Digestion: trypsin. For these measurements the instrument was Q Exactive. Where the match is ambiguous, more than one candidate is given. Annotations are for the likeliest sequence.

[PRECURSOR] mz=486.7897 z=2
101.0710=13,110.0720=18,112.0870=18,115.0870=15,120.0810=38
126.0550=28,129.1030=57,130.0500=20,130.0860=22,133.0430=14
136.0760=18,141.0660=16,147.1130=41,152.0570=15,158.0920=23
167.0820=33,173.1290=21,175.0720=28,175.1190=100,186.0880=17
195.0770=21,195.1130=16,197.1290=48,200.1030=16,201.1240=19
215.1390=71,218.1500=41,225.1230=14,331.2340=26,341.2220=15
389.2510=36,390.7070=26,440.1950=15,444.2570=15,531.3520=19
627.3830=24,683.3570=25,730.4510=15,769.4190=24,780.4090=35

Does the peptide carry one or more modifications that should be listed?
No reportable modification.

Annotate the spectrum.
147.11	y1 +K
218.15	y2 +A
331.23	y3 +I
531.35	y5 +TV
730.45	y7 +AQ
129.10	y1-18
130.09	y1-17
201.12	y2-17
225.12	b2-18
215.14	a2
101.07	Q immonium

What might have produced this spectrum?
ELAQTVIAK
Est. probability: 99%

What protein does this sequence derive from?
ATP synthase subunit 4, mitochondrial (atp-3, Q7SE71), residues 204 to 212.

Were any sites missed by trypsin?
Zero missed sites.